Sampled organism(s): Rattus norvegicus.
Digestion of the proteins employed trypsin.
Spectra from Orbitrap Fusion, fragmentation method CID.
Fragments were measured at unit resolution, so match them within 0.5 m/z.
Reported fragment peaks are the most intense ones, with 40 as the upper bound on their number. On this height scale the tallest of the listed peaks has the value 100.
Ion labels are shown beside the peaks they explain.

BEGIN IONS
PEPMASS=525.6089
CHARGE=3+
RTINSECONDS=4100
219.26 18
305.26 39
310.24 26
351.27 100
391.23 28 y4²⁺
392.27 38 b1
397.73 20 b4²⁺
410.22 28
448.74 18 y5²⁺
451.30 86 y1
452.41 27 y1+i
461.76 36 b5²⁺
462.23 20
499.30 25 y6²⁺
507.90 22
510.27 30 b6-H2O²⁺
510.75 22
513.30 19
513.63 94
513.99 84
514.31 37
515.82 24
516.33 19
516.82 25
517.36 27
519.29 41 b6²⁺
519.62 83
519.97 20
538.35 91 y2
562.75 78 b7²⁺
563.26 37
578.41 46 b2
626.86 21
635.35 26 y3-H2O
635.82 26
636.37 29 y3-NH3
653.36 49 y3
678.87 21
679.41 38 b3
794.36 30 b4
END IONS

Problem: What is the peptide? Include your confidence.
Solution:
  (itraq8)-SWTDQDSK(itraq8) | 0.99

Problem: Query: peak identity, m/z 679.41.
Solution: m/z 679.41 represents b3, namely the first 3 residues (SWT), charge 1+.

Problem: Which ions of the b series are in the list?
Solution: b1, b2, b3, b4, b5, b6 and b7.

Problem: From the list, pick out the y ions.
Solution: y1, y2, y3, y4, y5 and y6.

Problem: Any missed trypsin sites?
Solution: Missed cleavages: none.